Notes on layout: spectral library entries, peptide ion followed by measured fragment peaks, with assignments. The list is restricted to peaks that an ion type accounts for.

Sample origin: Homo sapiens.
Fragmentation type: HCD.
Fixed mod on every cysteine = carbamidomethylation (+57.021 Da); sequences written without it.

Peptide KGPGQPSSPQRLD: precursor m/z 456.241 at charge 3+
157.097 10 internal-PS-CO
167.081 11 internal-PS-H2O
185.093 9 internal-PS
283.140 10 internal-PGQ
314.674 59 y5 2+
317.671 8 b7-H2O 2+
340.161 12 internal-GPGQ
349.187 11 y6-H2O 2+
450.237 10 y8 2+
451.230 38 b5-NH3
468.256 44 b5
514.263 8 y9 2+
531.291 23 y4
628.342 100 y5
634.333 10 b7-H2O
652.341 10 b7
715.374 43 y6
739.377 14 b8
802.412 14 y7
Confidence in the match: 99%

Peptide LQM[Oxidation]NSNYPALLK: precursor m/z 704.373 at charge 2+
129.103 24 y1-H2O
130.087 18 y1-NH3
136.076 8 Y immonium
147.114 27 y1
169.099 18 internal-PA
225.125 32 b2-NH3
242.152 45 b2
242.189 7 y2-H2O
260.199 32 y2
262.088 16 internal-M[Oxidation]N
282.183 35 internal-PAL
325.191 10 b3-CH4SO
373.283 23 y3
389.189 7 b3
395.269 15 internal-PALL
444.322 7 y4
445.250 7 internal-YPAL
541.375 100 y5
818.485 23 y7
905.521 21 y8
1002.528 6 y9-NH3
1019.562 23 y9
1102.594 29 y10-CH4SO
1166.600 18 y10
Confidence in the match: 99%

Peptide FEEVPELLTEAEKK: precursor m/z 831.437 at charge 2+
120.079 20 F immonium
129.100 7 y1-H2O
147.111 4 y1
199.106 4 internal-PE-CO
201.123 8 internal-EV-CO
215.137 3 internal-LT
227.102 13 internal-PE
229.117 4 internal-EV
249.123 44 a2
259.092 10 internal-EE
275.207 5 y2
277.118 88 b2
340.149 3 internal-EEV-H2O
340.186 14 internal-PEL
358.161 5 internal-EEV
378.166 4 a3
406.160 74 b3
453.268 7 internal-PELL
475.287 10 y4
477.233 7 a4
505.229 6 b4
579.322 13 y10 2+
604.329 6 y5
683.360 5 internal-PELLTE
705.376 14 y6
818.458 10 y7
931.545 10 y8
1060.580 5 y9
1139.628 8 y10-H2O
1157.638 100 y10
1256.708 6 y11
1385.747 7 y12
Confidence in the match: 99%

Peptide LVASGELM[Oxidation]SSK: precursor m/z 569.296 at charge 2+
129.103 7 y1-H2O
131.081 2 internal-AS-CO
143.118 1 internal-VA-CO
147.113 3 y1
159.076 5 internal-AS
171.113 2 internal-VA
185.165 100 a2
213.160 53 b2
284.198 7 b3
321.177 8 y3
404.215 5 y4-CH4SO
427.701 3 y8 2+
454.211 2 y9-H2O 2+
468.213 6 y4
517.298 3 y5-CH4SO
581.295 9 y5
710.336 4 y6
767.359 19 y7
790.396 14 y8-CH4SO
836.383 2 y8-H2O
854.393 28 y8
861.431 41 y9-CH4SO
907.426 8 y9-H2O
925.430 82 y9
960.504 2 y10-CH4SO
1024.497 5 y10
Confidence in the match: 99%

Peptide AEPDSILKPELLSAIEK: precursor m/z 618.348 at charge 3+
129.103 30 y1-H2O
147.113 11 y1
173.093 60 a2
185.093 14 internal-PD-CO
201.088 31 b2
213.088 29 internal-PD
227.104 8 internal-EP
242.187 11 internal-LK
258.146 10 y2-H2O
276.156 13 y2
298.141 6 b3
300.120 24 internal-PDS
316.151 6 internal-DSI
340.188 6 internal-PEL
413.204 19 internal-PDSI
460.278 7 y4
500.291 23 y9 2+
526.289 14 internal-PDSIL
547.310 19 y5
551.656 100 y15 3+
564.339 11 y10 2+
620.880 6 y11 2+
621.382 7 y11 2+ iso1
654.383 9 internal-PDSILK
660.395 12 y6
677.423 6 y12 2+
720.940 42 y13 2+
773.482 10 y7
778.454 42 y14 2+
826.979 68 y15 2+
999.575 73 y9
1127.668 13 y10
1240.755 8 y11
Confidence in the match: 99%